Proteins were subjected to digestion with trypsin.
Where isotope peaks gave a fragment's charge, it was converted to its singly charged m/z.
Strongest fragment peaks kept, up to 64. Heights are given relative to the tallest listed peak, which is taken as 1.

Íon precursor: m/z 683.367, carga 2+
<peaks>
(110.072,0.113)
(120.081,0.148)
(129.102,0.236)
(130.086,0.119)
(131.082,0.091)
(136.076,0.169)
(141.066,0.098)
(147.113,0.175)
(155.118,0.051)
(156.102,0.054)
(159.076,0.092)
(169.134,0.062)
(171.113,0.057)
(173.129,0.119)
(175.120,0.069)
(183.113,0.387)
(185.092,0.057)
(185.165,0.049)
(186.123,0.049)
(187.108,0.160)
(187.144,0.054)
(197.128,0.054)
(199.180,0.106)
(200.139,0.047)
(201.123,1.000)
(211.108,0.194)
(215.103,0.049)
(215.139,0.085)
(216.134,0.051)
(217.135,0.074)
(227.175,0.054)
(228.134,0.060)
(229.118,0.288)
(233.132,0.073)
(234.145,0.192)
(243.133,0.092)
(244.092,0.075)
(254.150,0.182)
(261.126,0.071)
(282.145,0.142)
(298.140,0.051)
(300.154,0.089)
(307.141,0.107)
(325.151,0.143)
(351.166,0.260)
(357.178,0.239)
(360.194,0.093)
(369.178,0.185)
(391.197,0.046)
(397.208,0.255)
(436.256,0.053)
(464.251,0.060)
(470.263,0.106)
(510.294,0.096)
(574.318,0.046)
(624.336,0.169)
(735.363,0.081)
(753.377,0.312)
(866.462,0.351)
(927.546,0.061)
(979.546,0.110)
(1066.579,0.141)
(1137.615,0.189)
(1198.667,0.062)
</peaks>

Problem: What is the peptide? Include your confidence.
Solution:
1. EVASLIENLYSK (99%)

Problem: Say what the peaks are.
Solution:
  201.123 a2
  866.462 y7
  753.377 y6
  229.118 b2
  397.208 y3
  357.178 int IEN
  129.102 y1-H2O
  211.108 b2-H2O
  234.145 y2
  1137.615 y10
  369.178 b4-H2O
  147.113 y1
  624.336 y5
  136.076 immonium Y
  282.145 b3-H2O
  1066.579 y9
  130.086 y1-NH3
  979.546 y8
  199.180 int LI-CO
  470.263 int LIEN
  141.066 int AS-H2O
  510.294 y4
  159.076 int AS
  243.133 int IE
  131.082 int AS-CO
  300.154 b3
  215.139 int IE-CO
  735.363 y6-H2O
  244.092 int EN
  228.134 int NL
  171.113 int VA
  227.175 int LI
  216.134 y2-H2O
  200.139 int NL-CO
  391.197 int NLY

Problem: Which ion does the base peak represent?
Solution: m/z 201.123 is due to a2, that is, the first 2 residues (EV), charge 1+, minus CO.

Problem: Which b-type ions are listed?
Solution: b2 and b3.

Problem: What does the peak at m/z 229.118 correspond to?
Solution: It is b2 at m/z 229.118: the first 2 residues (EV), charge 1+.

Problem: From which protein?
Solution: SFRICE_022416 (SFRICE_022416, A0A2H1WFI9, Spodoptera frugiperda), residues 132 to 143; it is shared, with other genes numbering 2.